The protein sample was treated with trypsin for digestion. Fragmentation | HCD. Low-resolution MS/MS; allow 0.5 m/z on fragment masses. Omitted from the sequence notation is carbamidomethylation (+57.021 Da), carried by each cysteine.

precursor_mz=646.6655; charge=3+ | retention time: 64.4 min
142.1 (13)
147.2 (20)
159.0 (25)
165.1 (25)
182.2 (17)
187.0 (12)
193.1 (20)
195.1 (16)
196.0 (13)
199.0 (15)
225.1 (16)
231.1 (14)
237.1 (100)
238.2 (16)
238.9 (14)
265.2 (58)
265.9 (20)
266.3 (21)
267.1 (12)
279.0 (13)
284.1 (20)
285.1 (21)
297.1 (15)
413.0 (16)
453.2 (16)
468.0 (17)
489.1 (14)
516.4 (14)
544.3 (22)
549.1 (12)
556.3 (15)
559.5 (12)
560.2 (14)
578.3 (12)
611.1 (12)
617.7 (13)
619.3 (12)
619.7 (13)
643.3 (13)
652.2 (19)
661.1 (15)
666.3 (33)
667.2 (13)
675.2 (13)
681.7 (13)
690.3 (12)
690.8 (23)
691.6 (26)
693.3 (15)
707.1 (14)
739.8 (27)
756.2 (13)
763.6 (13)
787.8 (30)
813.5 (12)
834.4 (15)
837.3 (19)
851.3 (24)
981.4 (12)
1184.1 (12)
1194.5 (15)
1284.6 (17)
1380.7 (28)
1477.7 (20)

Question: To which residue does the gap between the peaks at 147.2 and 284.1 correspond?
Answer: Between the peaks lies a gap of 136.9, matching histidine (H), for which the residue mass is 137.1.

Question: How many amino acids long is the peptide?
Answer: 16 residues in total.

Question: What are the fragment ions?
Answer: {"y_1 +K": 147.2, "y_2 +H": 284.1, "y_4 +IF": 544.3, "y_7²⁺ +DKF": 468.0, "y_11": 1380.7, "y_11²⁺": 690.8, "y_12 +P": 1477.7, "b_2 +TY": 265.2, "y_8-H2O²⁺": 516.4, "a_2": 237.1}

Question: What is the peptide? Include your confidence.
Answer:
1. TYVPPPFSDDKFIFHK	0.99